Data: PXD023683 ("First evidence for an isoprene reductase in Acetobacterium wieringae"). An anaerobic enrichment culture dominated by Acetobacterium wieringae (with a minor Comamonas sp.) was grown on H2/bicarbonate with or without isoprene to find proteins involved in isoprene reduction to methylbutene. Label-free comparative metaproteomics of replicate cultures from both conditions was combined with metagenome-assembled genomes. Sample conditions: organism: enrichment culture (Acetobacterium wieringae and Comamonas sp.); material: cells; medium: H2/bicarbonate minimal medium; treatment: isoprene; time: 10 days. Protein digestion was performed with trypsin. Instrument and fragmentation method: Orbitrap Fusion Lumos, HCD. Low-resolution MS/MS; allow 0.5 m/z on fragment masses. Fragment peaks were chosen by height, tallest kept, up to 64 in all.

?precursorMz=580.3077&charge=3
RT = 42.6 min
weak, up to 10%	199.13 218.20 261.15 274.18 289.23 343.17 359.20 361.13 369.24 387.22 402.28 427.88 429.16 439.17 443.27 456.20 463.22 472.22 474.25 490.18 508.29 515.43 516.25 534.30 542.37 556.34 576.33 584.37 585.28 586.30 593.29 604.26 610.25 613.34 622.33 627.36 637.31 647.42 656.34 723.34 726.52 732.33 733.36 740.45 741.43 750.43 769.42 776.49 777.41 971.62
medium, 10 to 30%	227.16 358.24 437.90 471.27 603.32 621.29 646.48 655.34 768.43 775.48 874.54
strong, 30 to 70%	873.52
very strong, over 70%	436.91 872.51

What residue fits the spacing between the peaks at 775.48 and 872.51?
Subtraction gives 97.03, which matches the residue mass of proline (P) (97.05).

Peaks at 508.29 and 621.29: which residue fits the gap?
A residue mass of 113.08, that of leucine or isoleucine (L/I), matches the observed gap of 113.00.

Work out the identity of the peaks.
218.20	y2
289.23	y3
402.28	y4
436.91	y8++
490.18	b5-H2O
508.29	b5
515.43	y5
603.32	b6-H2O
604.26	b6-H2O M+1
621.29	b6
622.33	b6 M+1
646.48	y6
647.42	y6 M+1
750.43	b7-H2O
768.43	b7
769.42	b7 M+1
775.48	y7
776.49	y7 M+1
872.51	y8
873.52	y8 M+1
971.62	y9

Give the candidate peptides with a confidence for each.
FSSGEIFVPEMLIAAK
Estimated probability: 99%